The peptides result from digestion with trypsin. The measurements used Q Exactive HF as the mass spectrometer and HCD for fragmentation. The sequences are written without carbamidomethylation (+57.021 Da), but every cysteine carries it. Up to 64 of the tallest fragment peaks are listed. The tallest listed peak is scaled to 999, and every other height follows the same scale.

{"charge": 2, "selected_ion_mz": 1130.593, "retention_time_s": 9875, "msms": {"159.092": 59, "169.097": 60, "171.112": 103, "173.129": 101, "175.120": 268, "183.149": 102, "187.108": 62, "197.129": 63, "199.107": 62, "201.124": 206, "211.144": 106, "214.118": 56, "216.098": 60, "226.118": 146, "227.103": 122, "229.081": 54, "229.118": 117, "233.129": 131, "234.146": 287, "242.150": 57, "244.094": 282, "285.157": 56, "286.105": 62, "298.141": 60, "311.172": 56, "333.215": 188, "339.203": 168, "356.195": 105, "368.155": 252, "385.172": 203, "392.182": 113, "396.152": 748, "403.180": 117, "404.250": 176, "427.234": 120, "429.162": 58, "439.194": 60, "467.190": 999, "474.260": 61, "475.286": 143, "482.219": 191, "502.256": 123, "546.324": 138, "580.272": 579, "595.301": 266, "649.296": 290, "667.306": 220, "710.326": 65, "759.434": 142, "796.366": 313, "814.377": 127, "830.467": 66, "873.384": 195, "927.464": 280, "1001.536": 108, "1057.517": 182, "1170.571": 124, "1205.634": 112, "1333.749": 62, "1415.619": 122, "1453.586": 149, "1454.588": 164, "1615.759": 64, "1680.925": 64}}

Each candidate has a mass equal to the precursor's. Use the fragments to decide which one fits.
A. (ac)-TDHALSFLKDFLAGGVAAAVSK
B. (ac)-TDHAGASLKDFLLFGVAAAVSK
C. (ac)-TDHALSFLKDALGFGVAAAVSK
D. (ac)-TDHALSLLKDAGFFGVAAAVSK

Answer: A, (ac)-TDHALSFLKDFLAGGVAAAVSK. Matching the b and y ions to the spectrum gives 17 for A, 7 for B, 15 for C and 10 for D.

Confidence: 0.99
Assignments:
169.097,VS-H2O internal
171.112,VA internal
173.129,LS-CO internal
187.108,VS internal
201.124,LS internal
214.118,GGV internal
234.146,y2
242.150,LAG internal
285.157,AGGV internal
333.215,y3
368.155,a3
396.152,b3
404.250,y4
439.194,a4
467.190,b4
475.286,y5
546.324,y6
580.272,b5
649.296,b6-H2O
667.306,b6
759.434,y9
796.366,b7-H2O
814.377,b7
830.467,y10
927.464,b8
1170.571,b10
1205.634,y13
1333.749,y14
1680.925,y17